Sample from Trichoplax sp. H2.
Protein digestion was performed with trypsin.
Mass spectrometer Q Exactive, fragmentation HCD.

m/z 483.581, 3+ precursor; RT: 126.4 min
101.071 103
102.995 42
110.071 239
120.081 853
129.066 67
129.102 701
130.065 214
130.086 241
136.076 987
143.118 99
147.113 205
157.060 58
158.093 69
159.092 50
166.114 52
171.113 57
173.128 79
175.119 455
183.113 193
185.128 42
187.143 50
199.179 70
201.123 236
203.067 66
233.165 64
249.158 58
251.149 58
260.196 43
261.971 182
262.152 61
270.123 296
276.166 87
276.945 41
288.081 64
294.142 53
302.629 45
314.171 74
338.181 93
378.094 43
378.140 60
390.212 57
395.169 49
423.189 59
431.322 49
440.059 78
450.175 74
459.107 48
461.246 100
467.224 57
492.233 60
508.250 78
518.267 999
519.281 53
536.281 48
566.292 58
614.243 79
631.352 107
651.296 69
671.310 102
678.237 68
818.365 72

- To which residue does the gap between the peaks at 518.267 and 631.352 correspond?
  The difference is 113.085, which corresponds to leucine or isoleucine (L/I), residue mass 113.084.

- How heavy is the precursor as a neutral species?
  1447.721 Da [(m/z − 1.00728) × 3].

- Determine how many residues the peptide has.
  Number of residues: 12.

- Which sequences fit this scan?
  QEHIYFIGAQSR
How sure: 0.99

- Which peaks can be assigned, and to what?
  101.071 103 a1
102.995 42 n/a
110.071 239 imm H
120.081 853 imm F
129.066 67 internal GA
129.102 701 n/a
130.065 214 n/a
130.086 241 n/a
136.076 987 imm Y
143.118 99 internal IG-28
147.113 205 n/a
157.060 58 n/a
158.093 69 y1-17
159.092 50 n/a
166.114 52 n/a
171.113 57 internal IG
173.128 79 n/a
175.119 455 y1
183.113 193 n/a
185.128 42 n/a
187.143 50 n/a
199.179 70 n/a
201.123 236 n/a
203.067 66 n/a
233.165 64 n/a
249.158 58 n/a
251.149 58 internal HI
260.196 43 n/a
261.971 182 n/a
262.152 61 y2
270.123 296 n/a
276.166 87 n/a
276.945 41 n/a
288.081 64 n/a
294.142 53 n/a
302.629 45 n/a
314.171 74 n/a
338.181 93 n/a
378.094 43 n/a
378.140 60 b3-17
390.212 57 y3
395.169 49 b3
423.189 59 n/a
431.322 49 n/a
440.059 78 n/a
450.175 74 n/a
459.107 48 n/a
461.246 100 y4
467.224 57 n/a
492.233 60 n/a
508.250 78 b4
518.267 999 y5
519.281 53 y9-17^2+
536.281 48 n/a
566.292 58 n/a
614.243 79 n/a
631.352 107 y6
651.296 69 n/a
671.310 102 b5
678.237 68 n/a
818.365 72 n/a

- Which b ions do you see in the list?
  b3, b4 and b5.

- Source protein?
  Heat shock protein 90 (TRIADDRAFT_34310, B3SE50, Trichoplax adhaerens), residues 199 to 210.